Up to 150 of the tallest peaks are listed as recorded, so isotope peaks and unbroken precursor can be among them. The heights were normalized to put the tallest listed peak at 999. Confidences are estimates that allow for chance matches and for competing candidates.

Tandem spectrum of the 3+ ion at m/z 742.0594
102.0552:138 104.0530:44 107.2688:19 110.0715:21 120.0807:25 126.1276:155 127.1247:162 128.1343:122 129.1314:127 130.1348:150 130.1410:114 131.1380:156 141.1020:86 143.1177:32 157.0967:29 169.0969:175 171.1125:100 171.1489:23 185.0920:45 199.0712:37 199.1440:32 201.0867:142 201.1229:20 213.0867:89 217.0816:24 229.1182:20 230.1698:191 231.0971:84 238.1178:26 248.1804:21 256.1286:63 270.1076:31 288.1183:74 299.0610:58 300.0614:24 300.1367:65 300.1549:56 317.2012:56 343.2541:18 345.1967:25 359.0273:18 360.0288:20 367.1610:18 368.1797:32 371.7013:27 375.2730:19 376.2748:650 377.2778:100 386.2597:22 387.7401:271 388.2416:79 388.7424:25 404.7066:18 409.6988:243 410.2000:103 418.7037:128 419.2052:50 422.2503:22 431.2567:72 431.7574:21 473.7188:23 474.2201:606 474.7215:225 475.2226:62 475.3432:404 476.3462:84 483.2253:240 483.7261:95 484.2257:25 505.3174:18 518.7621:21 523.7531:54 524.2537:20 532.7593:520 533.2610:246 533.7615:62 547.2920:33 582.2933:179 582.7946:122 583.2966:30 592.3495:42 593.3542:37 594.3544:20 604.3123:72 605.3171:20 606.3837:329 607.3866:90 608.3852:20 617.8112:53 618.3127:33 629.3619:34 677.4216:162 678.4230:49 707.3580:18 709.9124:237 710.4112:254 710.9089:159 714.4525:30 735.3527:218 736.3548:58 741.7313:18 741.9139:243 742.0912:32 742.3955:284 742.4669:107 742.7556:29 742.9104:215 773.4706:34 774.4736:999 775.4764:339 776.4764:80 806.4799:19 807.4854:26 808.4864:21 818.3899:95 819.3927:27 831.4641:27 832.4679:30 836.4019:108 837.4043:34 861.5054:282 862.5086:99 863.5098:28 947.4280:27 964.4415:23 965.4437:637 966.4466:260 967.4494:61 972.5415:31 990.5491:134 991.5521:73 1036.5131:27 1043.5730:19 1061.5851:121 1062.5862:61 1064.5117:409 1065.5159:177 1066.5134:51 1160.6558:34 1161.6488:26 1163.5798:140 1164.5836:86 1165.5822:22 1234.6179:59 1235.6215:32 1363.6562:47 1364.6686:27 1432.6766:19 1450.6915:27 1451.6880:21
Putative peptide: (tmt)-DTTGMTEVVAESPAMVK(tmt)
Probability correct: 0.99
Calculated monoisotopic mass: 2223.1533 Da
Error: +1.4 ppm
Bond coverage: 15 of 16
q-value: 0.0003
Observed mass: 2223.156 Da
Residues whose order the peaks leave open: none
Peak assignments: y(5) = 774.4736; y(1) = 376.2748; b(7) = 965.4437; b(8) = 1064.5117; y(2) = 475.3432; y(5) M+1 = 775.4764; y(3) = 606.3837; y(6) = 861.5054; y(5)++ = 387.7401; b(7) M+1 = 966.4466; b(5) = 735.3527; whole tag = 230.1698; b(8) M+1 = 1065.5159; PA internal = 169.0969; tag reporter = 127.1247; y(4) = 677.4216; tag reporter = 131.1380; tag reporter = 126.1276; tag reporter = 130.1348; AE internal = 201.0867; b(9) = 1163.5798; immonium E = 102.0552; y(7) = 990.5491; tag reporter = 129.1314; tag reporter = 128.1343; y(8) = 1061.5851; tag reporter = 130.1410; b(6) = 836.4019; VA internal = 171.1125; y(1) M+1 = 377.2778; y(6) M+1 = 862.5086; b(6)-H2O = 818.3899; y(3) M+1 = 607.3866; TE-H2O internal = 213.0867; PA-CO internal = 141.1020; b(9) M+1 = 1164.5836; y(2) M+1 = 476.3462; TE internal = 231.0971; y(5) M+2 = 776.4764; y(5)++ M+1 = 388.2416; AES internal = 288.1183; y(7) M+1 = 991.5521; b(4) = 604.3123; y(6)++ = 431.2567; PAM internal = 300.1367; SPA internal = 256.1286; y(8) M+1 = 1062.5862; b(7) M+2 = 967.4494; b(10) = 1234.6179; b(5) M+1 = 736.3548; VAE internal = 300.1549; a(1) = 317.2012; b(8) M+2 = 1066.5134; y(4) M+1 = 678.4230; b(11) = 1363.6562; SP internal = 185.0920; immonium M = 104.0530; ES-H2O internal = 199.0712; y(9) = 1160.6558; b(6) M+1 = 837.4043; b(3) = 547.2920; VV internal = 199.1440; VA-CO internal = 143.1177; b(10) M+1 = 1235.6215; AES-H2O internal = 270.1076; y(7)-H2O = 972.5415; SP-CO internal = 157.0967; y(6) M+2 = 863.5098; b(11) M+1 = 1364.6686; a(8) = 1036.5131; b(12) = 1450.6915; b(6)-H2O M+1 = 819.3927; b(7)-H2O = 947.4280; SPA-H2O internal = 238.1178; b(1) = 345.1967; y(5)++ M+2 = 388.7424; ES internal = 217.0816; VV-CO internal = 171.1489; b(9) M+2 = 1165.5822; y(6)-H2O++ = 422.2503; b(12) M+1 = 1451.6880; y(6)++ M+1 = 431.7574; EV-CO internal = 201.1229; b(4) M+1 = 605.3171; EV internal = 229.1182; y(3) M+2 = 608.3852; b(12)-H2O = 1432.6766; y(8)-H2O = 1043.5730; a(5) = 707.3580

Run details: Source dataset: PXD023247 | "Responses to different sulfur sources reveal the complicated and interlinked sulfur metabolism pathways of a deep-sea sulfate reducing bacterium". Material from Oceanidesulfovibrio marinus was analysed. Experimental condition: run type: fraction series; strain: CS1; material: cells. For digestion, trypsin was used. Run on Q Exactive Plus, fragmented with HCD.